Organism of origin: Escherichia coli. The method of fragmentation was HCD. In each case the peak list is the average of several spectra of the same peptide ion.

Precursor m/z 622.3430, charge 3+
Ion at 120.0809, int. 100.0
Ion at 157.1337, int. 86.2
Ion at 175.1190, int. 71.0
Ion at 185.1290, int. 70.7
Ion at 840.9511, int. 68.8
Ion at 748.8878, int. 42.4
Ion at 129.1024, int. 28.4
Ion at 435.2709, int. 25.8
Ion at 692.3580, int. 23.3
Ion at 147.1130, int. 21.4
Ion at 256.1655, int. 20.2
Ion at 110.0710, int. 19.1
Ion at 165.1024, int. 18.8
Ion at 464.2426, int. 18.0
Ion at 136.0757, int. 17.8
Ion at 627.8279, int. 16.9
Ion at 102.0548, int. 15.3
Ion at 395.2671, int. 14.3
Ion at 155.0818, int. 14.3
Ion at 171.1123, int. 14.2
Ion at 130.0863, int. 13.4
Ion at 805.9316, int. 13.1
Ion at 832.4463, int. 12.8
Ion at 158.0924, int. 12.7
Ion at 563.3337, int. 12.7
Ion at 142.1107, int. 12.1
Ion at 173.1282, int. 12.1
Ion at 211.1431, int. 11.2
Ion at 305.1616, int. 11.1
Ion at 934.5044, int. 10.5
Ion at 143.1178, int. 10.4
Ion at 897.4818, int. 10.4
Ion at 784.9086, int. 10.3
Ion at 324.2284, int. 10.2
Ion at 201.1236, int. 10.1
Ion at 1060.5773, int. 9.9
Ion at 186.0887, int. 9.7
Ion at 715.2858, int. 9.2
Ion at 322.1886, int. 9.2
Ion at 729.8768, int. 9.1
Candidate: ALALLEQAVEIEQLFR with a sodium ion in place of a proton (+21.982 Da) (unlocalised) (high, 99%)
From protein: Uncharacterized HTH-type transcriptional regulator YeiE (yeiE, P0ACR4); Position in protein: 70-85
Interpreted peaks: 175.1190 (y1) | 322.1886 (y2) | 435.2709 (y3) | 563.3337 (y4) | 692.3580 (y5) | 934.5044 (y7) | 748.8878 (y12^2) | 840.9511 (y14^2) | 897.4818 (y15^2) | 185.1290 (b2) | 256.1655 (b3) | 832.4463 (b8) | 1060.5773 (b10) | 158.0924 (y1-NH3) | 305.1616 (y2-NH3) | 157.1337 (a2) | 143.1178 (int AV-CO) | 171.1123 (int AV) | 102.0548 (E immonium) | 120.0809 (F immonium)